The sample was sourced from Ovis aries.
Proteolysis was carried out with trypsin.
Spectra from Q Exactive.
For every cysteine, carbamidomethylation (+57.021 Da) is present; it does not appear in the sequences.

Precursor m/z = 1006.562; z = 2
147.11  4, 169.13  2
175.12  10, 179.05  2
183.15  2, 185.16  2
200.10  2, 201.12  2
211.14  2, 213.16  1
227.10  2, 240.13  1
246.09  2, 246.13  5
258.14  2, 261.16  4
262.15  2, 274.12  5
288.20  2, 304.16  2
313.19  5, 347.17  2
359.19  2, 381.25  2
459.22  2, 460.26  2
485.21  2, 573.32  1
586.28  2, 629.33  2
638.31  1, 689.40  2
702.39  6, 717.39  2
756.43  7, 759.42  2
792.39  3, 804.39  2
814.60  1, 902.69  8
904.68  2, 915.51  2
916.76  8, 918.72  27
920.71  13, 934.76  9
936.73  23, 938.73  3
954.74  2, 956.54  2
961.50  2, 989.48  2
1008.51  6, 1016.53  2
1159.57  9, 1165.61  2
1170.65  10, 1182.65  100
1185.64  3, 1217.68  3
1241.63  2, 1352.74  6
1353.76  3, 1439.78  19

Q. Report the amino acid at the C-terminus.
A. R, that is, arginine.

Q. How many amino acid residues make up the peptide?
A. It contains 19 residues.

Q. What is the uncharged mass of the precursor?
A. 2011.109 Da, found by subtracting 1.00728 from the m/z and multiplying the difference by 2.

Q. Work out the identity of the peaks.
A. y1+ +R = 175.12, y7+ = 756.43, y9+ +TV = 956.54, y11+ +PE = 1182.65, y13+ +GI = 1352.74, y14+ +S = 1439.78, b3+ +IAQ = 313.19, b4+ +F = 460.26, b7+ +LSG = 717.39, b13+ = 1353.76, y11-NH3+ = 1165.61, a7+ = 689.40, int IP-CO = 183.15, int AQ = 200.10, int LS = 201.12, int IP = 211.14, int PE = 227.10, int LSG-H2O = 240.13, int LSG = 258.14, int FL = 261.16, int AQF = 347.17

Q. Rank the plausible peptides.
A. IAQFLSGIPETVPLSAVNR (99%)

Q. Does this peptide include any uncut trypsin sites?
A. It has none.

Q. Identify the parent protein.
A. Acetyl-CoA acyltransferase 1 (ACAA1, A0AC11CS73), residues 103 to 121; the same sequence is also encoded elsewhere (other genes: 1).